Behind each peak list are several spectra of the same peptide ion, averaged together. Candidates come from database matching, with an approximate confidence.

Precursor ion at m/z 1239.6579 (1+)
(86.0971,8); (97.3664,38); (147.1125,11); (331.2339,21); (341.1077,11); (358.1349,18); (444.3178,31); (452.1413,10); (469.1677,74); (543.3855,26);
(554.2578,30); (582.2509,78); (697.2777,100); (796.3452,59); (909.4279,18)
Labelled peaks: 147.1125 = y(1) +K, 331.2339 = y(3) +LA, 444.3178 = y(4) +L, 543.3855 = y(5) +V, 341.1077 = b(3) +Q(pyro)ND, 469.1677 = b(4) +Q, 582.2509 = b(5) +I, 697.2777 = b(6) +D, 796.3452 = b(7) +V, 909.4279 = b(8) +L, 554.2578 = a(5), 358.1349 = int. NDQ, 86.0971 = Imm-L/I
Interpretation: Q(pyro)NDQIDVLLAK (99%)
Calculated mass: 1238.6507 Da
Share of listed intensity explained: 91%
Bond coverage: 7 of 10

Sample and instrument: Sample species: Escherichia coli. The data were collected using HCD fragmentation.